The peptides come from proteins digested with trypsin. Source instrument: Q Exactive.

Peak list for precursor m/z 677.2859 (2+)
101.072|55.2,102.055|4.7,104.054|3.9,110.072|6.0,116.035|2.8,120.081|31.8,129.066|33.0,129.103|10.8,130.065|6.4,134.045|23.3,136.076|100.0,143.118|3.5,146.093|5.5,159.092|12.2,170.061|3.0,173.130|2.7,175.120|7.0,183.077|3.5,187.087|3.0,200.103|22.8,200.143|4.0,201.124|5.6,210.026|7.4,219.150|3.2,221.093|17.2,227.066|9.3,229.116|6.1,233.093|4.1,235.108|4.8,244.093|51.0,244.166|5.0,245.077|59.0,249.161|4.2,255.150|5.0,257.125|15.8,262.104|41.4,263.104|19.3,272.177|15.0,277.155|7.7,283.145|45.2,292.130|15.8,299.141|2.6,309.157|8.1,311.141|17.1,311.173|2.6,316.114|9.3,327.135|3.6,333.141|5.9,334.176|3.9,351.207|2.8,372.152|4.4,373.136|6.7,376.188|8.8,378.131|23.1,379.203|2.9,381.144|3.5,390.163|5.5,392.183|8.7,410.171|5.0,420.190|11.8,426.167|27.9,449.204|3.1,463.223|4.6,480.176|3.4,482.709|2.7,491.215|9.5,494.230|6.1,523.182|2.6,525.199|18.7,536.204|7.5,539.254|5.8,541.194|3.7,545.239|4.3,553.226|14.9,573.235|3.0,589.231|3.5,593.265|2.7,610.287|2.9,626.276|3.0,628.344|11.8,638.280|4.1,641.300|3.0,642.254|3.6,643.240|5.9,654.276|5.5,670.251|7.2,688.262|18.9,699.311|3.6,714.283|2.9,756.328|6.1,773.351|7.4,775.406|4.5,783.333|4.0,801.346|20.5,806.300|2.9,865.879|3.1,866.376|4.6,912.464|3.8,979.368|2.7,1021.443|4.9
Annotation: 134.05 (y1); 262.10 (y2); 333.14 (y3); 390.16 (y4); 553.23 (y5); 311.14 (b2); 426.17 (b3); 573.24 (b4); 688.26 (b5); 801.35 (b6); 116.04 (y1-H2O); 244.09 (y2-H2O); 245.08 (y2-NH3); 316.11 (y3-NH3); 372.15 (y4-H2O); 373.14 (y4-NH3); 536.20 (y5-NH3); 670.25 (b5-H2O); 783.33 (b6-H2O); 283.15 (a2); 545.24 (a4); 773.35 (a6); 129.07 (int(GA)); 200.10 (int(AQ)); 221.09 (int(YG)); 235.11 (int(FD-CO)); 249.16 (int(IY-CO)); 257.13 (int(GAQ)); 263.10 (int(FD)); 277.16 (int(IY)); 292.13 (int(YGA)); 334.18 (int(IYG)); 376.19 (int(FDI)); 378.13 (int(DFD)); 392.18 (int(DIY)); 410.17 (int(FDF)); 420.19 (int(YGAQ)); 449.20 (int(DIYG)); 491.22 (int(DFDI)); 525.20 (int(FDFD)); 539.25 (int(FDIY)); 101.07 (Imm-Q); 120.08 (Imm-F); 136.08 (Imm-Y)
Match: YFDFDIYGAQD (confident)
Molecular formula: C64H80N12O21
Monoisotopic mass: 1352.5561 Da
Matched intensity: 75%
Bond coverage: 9 of 10
Measured neutral mass: 1352.557 Da